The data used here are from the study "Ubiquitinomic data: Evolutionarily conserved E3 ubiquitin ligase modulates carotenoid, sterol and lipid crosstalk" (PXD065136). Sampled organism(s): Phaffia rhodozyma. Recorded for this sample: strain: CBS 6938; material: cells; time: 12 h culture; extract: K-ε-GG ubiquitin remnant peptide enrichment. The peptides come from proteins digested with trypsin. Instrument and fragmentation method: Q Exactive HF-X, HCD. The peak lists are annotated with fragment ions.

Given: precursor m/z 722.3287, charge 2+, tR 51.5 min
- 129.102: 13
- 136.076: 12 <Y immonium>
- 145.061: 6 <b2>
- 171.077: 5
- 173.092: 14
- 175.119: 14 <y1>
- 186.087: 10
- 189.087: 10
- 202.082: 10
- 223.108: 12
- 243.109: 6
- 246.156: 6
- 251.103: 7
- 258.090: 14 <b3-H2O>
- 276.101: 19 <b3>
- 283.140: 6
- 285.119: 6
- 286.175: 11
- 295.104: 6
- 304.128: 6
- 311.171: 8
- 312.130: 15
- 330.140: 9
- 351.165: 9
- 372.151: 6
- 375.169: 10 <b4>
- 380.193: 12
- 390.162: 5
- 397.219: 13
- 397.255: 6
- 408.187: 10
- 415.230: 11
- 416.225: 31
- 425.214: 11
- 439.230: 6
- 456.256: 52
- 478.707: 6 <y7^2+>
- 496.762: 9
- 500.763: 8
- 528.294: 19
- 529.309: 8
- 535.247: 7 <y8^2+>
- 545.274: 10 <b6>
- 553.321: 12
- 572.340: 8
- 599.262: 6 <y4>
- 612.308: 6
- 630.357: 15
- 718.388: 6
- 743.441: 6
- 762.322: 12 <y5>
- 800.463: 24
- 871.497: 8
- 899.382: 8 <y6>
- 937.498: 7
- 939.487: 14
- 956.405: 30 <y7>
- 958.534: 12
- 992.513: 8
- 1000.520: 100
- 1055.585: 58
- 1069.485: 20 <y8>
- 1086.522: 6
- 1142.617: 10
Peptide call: GSMVLGHYTYC[Carbamidomethyl]R
Reliability: 99%
Lower-ranked matches: none
Theoretical neutral mass: 1442.6435 Da
Error: -0.4 ppm
Intensity explained: 20%
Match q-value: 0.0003
Protein match: Cytoplasmic tRNA 2-thiolation protein 2 (NCS2, A0A0F7SFG4)
Protein positions: 40-51
Measured neutral mass: 1442.643 Da
Residues the ladder does not order: G1-S2, T9-C11
Probable second peptide in the scan: TSNSPSAGLTLPSGR (2+), giving 189.09 (b2), 390.16 (b4), 416.23 (y4), 529.31 (y5), 630.36 (y6), 743.44 (y7), 800.46 (y8), 871.50 (y9), 958.53 (y10), 1055.59 (y11), 1142.62 (y12)